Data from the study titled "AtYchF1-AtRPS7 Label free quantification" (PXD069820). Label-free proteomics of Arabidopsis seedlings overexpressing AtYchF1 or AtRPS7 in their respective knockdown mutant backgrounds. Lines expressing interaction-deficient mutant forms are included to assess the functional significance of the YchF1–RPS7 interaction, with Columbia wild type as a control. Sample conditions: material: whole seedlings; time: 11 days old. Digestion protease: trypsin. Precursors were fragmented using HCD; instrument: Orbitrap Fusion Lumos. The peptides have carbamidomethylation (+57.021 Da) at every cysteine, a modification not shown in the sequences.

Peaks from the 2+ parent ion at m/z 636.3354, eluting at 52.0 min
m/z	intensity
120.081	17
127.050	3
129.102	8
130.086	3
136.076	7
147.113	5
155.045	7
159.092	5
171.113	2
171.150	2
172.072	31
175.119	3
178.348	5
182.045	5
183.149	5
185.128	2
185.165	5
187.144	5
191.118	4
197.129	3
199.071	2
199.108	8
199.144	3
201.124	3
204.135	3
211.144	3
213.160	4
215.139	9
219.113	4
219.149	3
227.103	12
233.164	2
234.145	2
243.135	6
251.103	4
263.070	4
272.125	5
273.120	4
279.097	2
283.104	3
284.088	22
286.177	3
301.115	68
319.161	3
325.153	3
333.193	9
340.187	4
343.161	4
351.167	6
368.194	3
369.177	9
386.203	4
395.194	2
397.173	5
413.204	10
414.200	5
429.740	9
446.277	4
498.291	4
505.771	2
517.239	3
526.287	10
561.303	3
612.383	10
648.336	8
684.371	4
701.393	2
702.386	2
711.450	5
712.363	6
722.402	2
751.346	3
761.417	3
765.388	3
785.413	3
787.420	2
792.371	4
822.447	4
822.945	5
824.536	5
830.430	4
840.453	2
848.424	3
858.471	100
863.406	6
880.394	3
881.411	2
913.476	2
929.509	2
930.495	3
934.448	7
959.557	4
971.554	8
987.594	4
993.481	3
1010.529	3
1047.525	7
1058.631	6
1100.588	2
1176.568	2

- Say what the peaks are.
  147.113 → y1
333.193 → y2
446.277 → y3
561.303 → y4
648.336 → y5
761.417 → y6
858.471 → y7
429.740 → y7²⁺
971.554 → y8
172.072 → b2
301.115 → b3
414.200 → b4
129.102 → y1-H2O
130.086 → y1-NH3
155.045 → b2-NH3
283.104 → b3-H2O
284.088 → b3-NH3
397.173 → b4-NH3
273.120 → a3
386.203 → a4
183.149 → int IP-CO
201.124 → int IS
211.144 → int IP
215.139 → int EI-CO
243.135 → int EI
340.187 → int EIP
413.204 → int PISD
526.287 → int PISDL
712.363 → int PISDLW
159.092 → imm. W

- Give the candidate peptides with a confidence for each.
  GNEIPISDLWK
Confidence: confident

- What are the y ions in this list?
  y1, y2, y3, y4, y5, y6, y7 and y8.

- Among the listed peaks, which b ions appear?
  b2, b3 and b4.

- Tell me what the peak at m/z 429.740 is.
  At m/z 429.740 the ion is y7²⁺, which denotes the last 7 residues (PISDLWK), charge 2+.